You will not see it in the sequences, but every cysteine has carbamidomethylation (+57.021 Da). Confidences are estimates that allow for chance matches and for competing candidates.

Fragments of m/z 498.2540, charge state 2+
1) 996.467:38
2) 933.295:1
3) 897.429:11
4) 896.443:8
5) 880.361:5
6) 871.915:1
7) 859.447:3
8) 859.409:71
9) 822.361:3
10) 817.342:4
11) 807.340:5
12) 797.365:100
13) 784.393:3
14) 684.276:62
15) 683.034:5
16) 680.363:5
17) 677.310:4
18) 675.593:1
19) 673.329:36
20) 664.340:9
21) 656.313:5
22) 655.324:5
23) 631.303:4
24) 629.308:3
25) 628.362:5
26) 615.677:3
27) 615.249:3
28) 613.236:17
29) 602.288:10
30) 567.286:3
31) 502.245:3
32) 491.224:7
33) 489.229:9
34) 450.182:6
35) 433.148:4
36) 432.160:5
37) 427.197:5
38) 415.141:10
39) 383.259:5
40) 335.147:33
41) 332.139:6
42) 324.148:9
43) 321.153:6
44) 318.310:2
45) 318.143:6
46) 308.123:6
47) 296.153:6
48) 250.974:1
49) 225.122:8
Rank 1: VVIAYDCR (99%)
PTMs: only the fixed ones; Molecular formula: C43H70N12O13S; Precursor error: +2.9 ppm; Share of listed intensity explained: 42%; Bond coverage: 6 of 7; Observed mass: 994.493 Da; Order taken from the database: C7-R8
Fragment matches: y2 = 335.147, y3 = 450.182, y4 = 613.236, y5 = 684.276, y6 = 797.365, y7 = 896.443, b4 = 383.259, y3-18 = 432.160, y3-17 = 433.148

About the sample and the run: Source species: Flavobacterium johnsoniae. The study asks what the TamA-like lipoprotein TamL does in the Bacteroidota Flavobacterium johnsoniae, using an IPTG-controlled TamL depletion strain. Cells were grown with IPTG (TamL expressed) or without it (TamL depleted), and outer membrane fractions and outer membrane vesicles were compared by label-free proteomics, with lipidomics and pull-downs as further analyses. Experimental condition: medium: CYE medium. The digest was prepared with trypsin. Acquired on timsTOF Pro.